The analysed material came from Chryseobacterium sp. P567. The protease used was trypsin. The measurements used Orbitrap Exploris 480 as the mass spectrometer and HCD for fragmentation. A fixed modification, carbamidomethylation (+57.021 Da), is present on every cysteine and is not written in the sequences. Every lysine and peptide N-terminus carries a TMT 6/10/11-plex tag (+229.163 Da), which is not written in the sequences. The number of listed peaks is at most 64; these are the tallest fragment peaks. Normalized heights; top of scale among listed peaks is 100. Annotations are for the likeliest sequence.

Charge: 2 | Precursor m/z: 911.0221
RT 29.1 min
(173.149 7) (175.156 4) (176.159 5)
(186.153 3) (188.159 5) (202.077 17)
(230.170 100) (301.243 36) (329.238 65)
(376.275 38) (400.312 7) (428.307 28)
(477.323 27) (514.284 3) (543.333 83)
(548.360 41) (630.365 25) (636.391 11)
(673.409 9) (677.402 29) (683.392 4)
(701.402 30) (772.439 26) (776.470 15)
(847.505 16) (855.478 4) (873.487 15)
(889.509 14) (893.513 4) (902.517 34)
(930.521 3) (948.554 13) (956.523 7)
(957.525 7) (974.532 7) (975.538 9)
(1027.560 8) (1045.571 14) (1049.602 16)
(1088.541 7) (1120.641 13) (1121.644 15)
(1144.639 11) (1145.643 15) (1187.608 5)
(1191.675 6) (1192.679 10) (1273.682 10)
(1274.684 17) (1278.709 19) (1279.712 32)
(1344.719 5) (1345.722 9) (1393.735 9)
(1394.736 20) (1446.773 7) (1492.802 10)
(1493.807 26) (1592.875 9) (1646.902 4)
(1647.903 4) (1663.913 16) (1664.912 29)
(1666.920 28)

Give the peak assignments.
cleaved tag = 230.170, b3 = 543.333, b1 = 329.238, y3 = 548.360, y1 = 376.275, a1 = 301.243, b5 = 701.402, y4 = 677.402, b2 = 428.307, y2 = 477.323, b6 = 772.439, b4 = 630.365, y11 = 1278.709, y6 = 847.505, y8 = 1049.602, y5 = 776.470, b10 M+1 = 1145.643, b7 = 873.487, y9 M+1 = 1121.644, b9 = 1045.571, y7 = 948.554, y9 = 1120.641, b10 = 1144.639, y13 = 1492.802, b11 = 1273.682, y12 = 1393.735, a5 = 673.409, b8 M+1 = 975.538, b9-H2O = 1027.560, b8 = 974.532, b8-H2O M+1 = 957.525, b8-H2O = 956.523, a2 = 400.312, y10 = 1191.675, b12 = 1344.719, b7-H2O = 855.478, b5-H2O = 683.392

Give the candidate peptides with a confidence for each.
VVDSAATTAVEATK
ID confidence: 99%
Alternatives: n/a

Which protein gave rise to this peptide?
Uncharacterized protein (EU348_12455, A0A411DNT3, Chryseobacterium indologenes), residues 51 to 64.

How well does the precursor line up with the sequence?
theoretical_mz=911.0221; error=0.0 ppm.